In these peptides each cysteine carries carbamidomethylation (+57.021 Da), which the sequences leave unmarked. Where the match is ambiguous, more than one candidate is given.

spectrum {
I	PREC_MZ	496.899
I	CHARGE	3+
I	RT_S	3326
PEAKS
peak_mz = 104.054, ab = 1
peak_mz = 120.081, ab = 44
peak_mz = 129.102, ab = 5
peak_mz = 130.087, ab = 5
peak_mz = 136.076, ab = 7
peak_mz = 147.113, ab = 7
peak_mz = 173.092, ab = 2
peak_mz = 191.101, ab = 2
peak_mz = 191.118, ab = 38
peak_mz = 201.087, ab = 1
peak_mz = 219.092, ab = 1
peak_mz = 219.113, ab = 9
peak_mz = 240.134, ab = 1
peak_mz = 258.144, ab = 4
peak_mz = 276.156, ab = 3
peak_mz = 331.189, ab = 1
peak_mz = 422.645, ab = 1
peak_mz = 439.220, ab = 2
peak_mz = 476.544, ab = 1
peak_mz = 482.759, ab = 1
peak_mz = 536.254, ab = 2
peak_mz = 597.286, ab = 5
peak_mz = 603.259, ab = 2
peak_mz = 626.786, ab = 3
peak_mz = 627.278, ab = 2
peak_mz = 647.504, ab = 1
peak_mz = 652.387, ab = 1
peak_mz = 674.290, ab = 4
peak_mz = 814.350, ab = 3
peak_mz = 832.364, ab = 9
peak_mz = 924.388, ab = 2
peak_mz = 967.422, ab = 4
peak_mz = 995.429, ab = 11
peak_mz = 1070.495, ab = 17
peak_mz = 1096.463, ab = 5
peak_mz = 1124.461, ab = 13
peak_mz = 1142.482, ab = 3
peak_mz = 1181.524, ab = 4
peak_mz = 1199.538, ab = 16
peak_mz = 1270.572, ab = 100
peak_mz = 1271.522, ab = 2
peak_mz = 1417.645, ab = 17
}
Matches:
#1 AFAEMRADGTYEK (high, 99%)
Modifications: none | Calculated monoisotopic mass: 1487.6715 Da | Cleavages seen: 8 of 12 | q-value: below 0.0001
Ions assigned: 1270.572 (y11); 120.081 (imm. F); 191.118 (a2); 1417.645 (y12); 1070.495 (y9); 1199.538 (y10); 219.113 (b2); 136.076 (imm. Y); 147.113 (y1); 130.087 (y1-17); 129.102 (y1-18); 597.286 (y5); 258.144 (y2-18); 1181.524 (y10-18); 276.156 (y2); 626.786 (y11-18(2+)); 439.220 (y3); 627.278 (y11-17(2+)); 173.092 (int AE-28); 104.054 (imm. M); 201.087 (int AE)

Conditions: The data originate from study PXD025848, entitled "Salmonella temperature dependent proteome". The sample was sourced from Salmonella enterica subsp. enterica serovar Typhimurium str. 14028S. The study examines how Salmonella Typhimurium adapts its proteome to growth outside the host, combining nutrient-rich (LB) or minimal (PCN) medium with growth temperatures from 8 °C to 37 °C. Whole-cell lysates of wild-type cultures at late-log phase were analysed by label-free quantification, with three biological replicates per condition. Each lower temperature was compared with 37 °C in the same medium. Digest: trypsin. Instrument used: Q Exactive.